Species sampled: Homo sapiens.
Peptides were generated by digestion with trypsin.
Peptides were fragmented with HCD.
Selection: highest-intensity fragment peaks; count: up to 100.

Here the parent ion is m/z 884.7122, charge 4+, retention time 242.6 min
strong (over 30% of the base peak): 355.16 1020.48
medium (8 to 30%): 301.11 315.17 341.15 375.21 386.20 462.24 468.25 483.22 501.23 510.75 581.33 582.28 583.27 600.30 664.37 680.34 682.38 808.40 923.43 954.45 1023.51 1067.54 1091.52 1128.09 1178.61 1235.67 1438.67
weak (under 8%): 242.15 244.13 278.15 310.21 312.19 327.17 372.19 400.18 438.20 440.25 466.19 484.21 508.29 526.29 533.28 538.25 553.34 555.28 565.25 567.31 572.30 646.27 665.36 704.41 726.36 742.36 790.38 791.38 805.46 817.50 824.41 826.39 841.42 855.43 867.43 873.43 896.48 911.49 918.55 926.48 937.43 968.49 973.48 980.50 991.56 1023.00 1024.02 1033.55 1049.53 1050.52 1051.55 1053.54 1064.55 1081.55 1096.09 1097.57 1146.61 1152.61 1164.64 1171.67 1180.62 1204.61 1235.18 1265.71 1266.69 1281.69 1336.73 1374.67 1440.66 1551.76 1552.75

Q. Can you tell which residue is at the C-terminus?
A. That is lysine (K).

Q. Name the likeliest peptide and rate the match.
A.
1) SLNADVPEQLITPLVSLGHISM(+15.99)LAPDQFASPMK [99%]

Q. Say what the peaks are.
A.
| m/z | ion |
|---|---|
| 242.15 | internal-QL |
| 278.15 | y2 |
| 301.11 | internal-NAD |
| 310.21 | internal-PLV |
| 312.19 | internal-ITP |
| 315.17 | b3 |
| 341.15 | internal-PDQ |
| 355.16 | internal-PEQ |
| 375.21 | y3 |
| 386.20 | b4 |
| 400.18 | internal-NADV |
| 462.24 | y4 |
| 468.25 | internal-PEQL |
| 483.22 | b5-H2O |
| 484.21 | b5-NH3 |
| 501.23 | b5 |
| 510.75 | y9 2+ |
| 533.28 | y5 |
| 572.30 | a6 |
| 581.33 | internal-PEQLI |
| 582.28 | b6-H2O |
| 583.27 | b6-NH3 |
| 600.30 | b6 |
| 680.34 | y6 |
| 682.38 | internal-PEQLIT |
| 791.38 | y7-NH3 |
| 808.40 | y7 |
| 826.39 | b8 |
| 841.42 | y16-CH4SO 2+ |
| 873.43 | y16 2+ |
| 923.43 | y8 |
| 937.43 | b9-NH3 |
| 954.45 | b9 |
| 973.48 | y18 2+ |
| 1020.48 | y9 |
| 1049.53 | b10-H2O |
| 1050.52 | b10-NH3 |
| 1067.54 | b10 |
| 1091.52 | y10 |
| 1096.09 | y21-CH4SO 2+ |
| 1128.09 | y21 2+ |
| 1146.61 | y22-CH4SO 2+ |
| 1178.61 | y22 2+ |
| 1180.62 | b11 |
| 1204.61 | y11 |
| 1374.67 | y13-CH4SO |
| 1438.67 | y13 |
| 1551.76 | y14 |
| 1552.75 | y14 isotope |

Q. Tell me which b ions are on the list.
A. b3, b4, b5, b6, b8, b9, b10 and b11.

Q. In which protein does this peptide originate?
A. Sister chromatid cohesion protein PDS5 homolog A (PDS5A, Q29RF7), residues 764 to 796.